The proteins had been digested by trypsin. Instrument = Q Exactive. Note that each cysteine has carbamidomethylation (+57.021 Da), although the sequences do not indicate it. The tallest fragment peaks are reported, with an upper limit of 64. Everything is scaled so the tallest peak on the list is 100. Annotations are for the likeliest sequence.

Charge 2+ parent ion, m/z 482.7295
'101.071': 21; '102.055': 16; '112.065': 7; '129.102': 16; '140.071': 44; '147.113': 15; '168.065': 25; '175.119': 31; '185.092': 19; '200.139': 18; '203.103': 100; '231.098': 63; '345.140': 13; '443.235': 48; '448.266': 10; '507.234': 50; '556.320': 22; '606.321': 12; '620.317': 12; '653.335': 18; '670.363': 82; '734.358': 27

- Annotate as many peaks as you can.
  101.071 -> imm Q, 102.055 -> imm E, 175.119 -> y1, 203.103 -> a2, 231.098 -> b2, 345.140 -> b3, 443.235 -> y4-CH4SO, 507.234 -> y4, 556.320 -> y5-CH4SO, 620.317 -> y5, 670.363 -> y6-CH4SO, 734.358 -> y6

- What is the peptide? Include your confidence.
  TENLGM[+15.9949]QR [near certain]

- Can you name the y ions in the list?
  y1, y4, y5 and y6.

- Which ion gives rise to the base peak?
  The identity of the m/z 203.103 peak is a2: the first 2 residues (TE), charge 1+, minus CO.